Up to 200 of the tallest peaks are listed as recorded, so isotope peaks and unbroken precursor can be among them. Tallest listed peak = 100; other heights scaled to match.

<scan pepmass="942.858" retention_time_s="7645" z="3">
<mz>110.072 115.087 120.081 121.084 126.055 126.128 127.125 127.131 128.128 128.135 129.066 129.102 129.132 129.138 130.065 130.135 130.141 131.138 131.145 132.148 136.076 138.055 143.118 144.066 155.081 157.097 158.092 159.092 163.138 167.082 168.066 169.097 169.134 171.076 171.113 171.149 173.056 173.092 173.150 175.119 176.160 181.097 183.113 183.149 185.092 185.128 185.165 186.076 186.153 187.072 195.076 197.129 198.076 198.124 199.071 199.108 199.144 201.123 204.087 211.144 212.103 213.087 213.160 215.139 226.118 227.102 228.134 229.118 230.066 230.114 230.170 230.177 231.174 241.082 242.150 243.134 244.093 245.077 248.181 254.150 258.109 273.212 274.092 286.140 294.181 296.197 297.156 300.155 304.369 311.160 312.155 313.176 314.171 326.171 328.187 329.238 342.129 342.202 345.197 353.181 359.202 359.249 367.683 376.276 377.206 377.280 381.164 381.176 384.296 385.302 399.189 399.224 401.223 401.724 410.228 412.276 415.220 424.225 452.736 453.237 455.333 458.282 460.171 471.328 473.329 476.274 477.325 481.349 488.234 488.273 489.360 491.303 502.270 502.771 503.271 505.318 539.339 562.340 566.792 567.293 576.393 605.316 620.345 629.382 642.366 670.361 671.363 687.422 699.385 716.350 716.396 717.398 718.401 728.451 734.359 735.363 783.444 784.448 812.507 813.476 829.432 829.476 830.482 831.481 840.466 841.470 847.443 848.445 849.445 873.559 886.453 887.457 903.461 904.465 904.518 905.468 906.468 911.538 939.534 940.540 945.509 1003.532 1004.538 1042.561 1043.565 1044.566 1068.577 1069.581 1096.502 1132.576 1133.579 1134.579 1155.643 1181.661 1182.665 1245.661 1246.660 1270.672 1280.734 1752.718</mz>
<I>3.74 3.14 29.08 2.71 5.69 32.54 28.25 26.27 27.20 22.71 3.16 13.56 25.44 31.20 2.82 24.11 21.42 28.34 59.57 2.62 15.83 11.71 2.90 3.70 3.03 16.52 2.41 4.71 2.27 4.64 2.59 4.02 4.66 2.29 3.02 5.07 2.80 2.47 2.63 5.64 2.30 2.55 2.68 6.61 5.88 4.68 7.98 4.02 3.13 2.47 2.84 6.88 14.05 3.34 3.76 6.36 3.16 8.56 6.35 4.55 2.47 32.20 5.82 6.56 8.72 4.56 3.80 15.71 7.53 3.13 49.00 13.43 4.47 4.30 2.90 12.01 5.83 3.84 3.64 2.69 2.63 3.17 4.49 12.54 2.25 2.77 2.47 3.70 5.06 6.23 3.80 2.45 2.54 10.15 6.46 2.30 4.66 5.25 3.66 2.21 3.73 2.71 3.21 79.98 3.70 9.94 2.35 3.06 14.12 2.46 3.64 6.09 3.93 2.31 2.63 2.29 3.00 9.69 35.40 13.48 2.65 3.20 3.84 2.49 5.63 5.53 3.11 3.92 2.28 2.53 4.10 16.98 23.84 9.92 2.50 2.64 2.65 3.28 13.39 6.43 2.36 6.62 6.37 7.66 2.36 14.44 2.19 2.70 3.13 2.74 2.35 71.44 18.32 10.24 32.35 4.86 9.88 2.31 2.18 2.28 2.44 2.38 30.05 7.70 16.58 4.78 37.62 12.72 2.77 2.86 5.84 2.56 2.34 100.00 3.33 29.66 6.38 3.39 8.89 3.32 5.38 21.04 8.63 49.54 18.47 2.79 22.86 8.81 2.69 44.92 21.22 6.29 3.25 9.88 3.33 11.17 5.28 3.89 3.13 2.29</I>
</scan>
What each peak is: 376.276 [y1 +K[TMT6plex]] | 491.303 [y2 +D] | 620.345 [y3 +E] | 717.398 [y4 +P] | 359.202 [y4^2+] | 830.482 [y5 +L] | 945.509 [y6 +D] | 1042.561 [y7 +P] | 1155.643 [y8 +L] | 1270.672 [y9 +D] | 377.206 [b1 +[TMT6plex]-M[Oxidation]] | 476.274 [b2 +V] | 605.316 [b3 +E] | 734.359 [b4 +E] | 847.443 [b5 +I] | 904.465 [b6 +G] | 1003.532 [b7 +V] | 1132.576 [b8 +E] | 1245.661 [b9 +L] | 359.249 [y1-NH3] | 699.385 [y4-H2O] | 412.276 [b2-CH4SO] | 670.361 [b4-CH4SO] | 716.350 [b4-H2O] | 783.444 [b5-CH4SO] | 829.432 [b5-H2O] | 840.466 [b6-CH4SO] | 886.453 [b6-H2O] | 939.534 [b7-CH4SO] | 1068.577 [b8-CH4SO] | 1181.661 [b9-CH4SO] | 1280.734 [b10-CH4SO] | 129.102 [int(GV-CO)] | 143.118 [int(IG-CO)] | 157.097 [int(GV)] | 171.113 [int(IG)] | 171.149 [int(VV-CO)] | 183.149 [int(LP-CO)] | 185.092 [int(PD-CO)] | 185.165 [int(LV-CO)] | 199.108 [int(PE-CO)] | 199.144 [int(VV)] | 201.123 [int(VE-CO)] | 211.144 [int(LP)] | 213.087 [int(PD)] | 213.160 [int(LV)] | 215.139 [int(EI-CO)] | 227.102 [int(PE)] | 229.118 [int(VE)] | 243.134 [int(EI)] | 245.077 [int(ED)] | 286.140 [int(GVE)] | 300.155 [int(EIG)] | 326.171 [int(DLP)] | 328.187 [int(VLD)] | 342.129 [int(PED)] | 342.202 [int(VEL)] | 399.224 [int(EIGV)] | 230.170 [tag ion] | 126.128 [tag reporter] | 127.125 [tag reporter] | 127.131 [tag reporter] | 128.128 [tag reporter] | 128.135 [tag reporter] | 129.132 [tag reporter] | 129.138 [tag reporter] | 130.135 [tag reporter] | 130.141 [tag reporter] | 131.138 [tag reporter] | 131.145 [tag reporter] | 132.148 [tag reporter M+1] | 231.174 [tag ion M+1] | 377.280 [y1 M+1] | 671.363 [b4-CH4SO M+1] | 718.401 [y4 M+1] | 735.363 [b4 M+1] | 784.448 [b5-CH4SO M+1] | 831.481 [y5 M+1] | 841.470 [b6-CH4SO M+1] | 848.445 [b5 M+1] | 849.445 [b5 M+2] | 887.457 [b6-H2O M+1] | 905.468 [b6 M+1] | 906.468 [b6 M+2] | 940.540 [b7-CH4SO M+1] | 1004.538 [b7 M+1] | 1043.565 [y7 M+1] | 1044.566 [y7 M+2] | 1069.581 [b8-CH4SO M+1] | 1133.579 [b8 M+1] | 1134.579 [b8 M+2] | 1182.665 [b9-CH4SO M+1] | 1246.660 [b9 M+1]
First choice: [TMT6plex]-M[Oxidation]VEEIGVELVVLDLPDLPEDK[TMT6plex] (almost certain, 99%)
Theoretical neutral mass: 2825.5390 Da
Intensity explained: 72%
Source protein: Hypoxia up-regulated protein 1 (HYOU1, Q9Y4L1)
Organism: Homo sapiens
Neutral mass: 2825.552 Da
Residues the ladder does not order: V10-L12

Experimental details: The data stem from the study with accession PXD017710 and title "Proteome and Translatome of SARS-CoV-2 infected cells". Material from Homo sapiens was analysed. Experimental condition: run type: fraction series; material: cells; fraction: 3. Enzyme: trypsin. Instrument and fragmentation method: Q Exactive HF, HCD.